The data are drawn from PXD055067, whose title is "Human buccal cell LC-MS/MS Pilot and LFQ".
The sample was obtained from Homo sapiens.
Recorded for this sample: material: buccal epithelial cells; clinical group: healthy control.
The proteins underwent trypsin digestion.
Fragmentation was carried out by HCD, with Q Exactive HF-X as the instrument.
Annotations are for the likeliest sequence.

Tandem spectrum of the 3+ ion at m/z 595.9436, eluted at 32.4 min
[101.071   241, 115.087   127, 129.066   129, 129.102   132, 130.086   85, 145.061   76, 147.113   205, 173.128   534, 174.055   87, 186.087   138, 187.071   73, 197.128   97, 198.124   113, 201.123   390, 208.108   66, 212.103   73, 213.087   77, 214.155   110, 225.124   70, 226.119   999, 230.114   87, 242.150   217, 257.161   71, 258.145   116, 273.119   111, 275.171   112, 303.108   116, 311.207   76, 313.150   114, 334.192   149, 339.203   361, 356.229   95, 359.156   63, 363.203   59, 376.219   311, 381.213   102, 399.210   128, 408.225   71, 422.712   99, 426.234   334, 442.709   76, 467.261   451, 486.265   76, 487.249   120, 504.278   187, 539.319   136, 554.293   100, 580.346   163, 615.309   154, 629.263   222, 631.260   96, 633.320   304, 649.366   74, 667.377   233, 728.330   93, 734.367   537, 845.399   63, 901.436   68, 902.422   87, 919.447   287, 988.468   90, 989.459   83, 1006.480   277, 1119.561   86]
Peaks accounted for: 399.210 y3, 629.263 y5, 728.330 y6, 631.260 y10 2+, 226.119 b2, 426.234 b4, 208.108 b2-H2O, 408.225 b4-H2O, 101.071 a1, 198.124 a2
Putative peptide: QPTVVGEEW(+31.99)VDDHSR, 0.35
Neutral mass: 1784.809 Da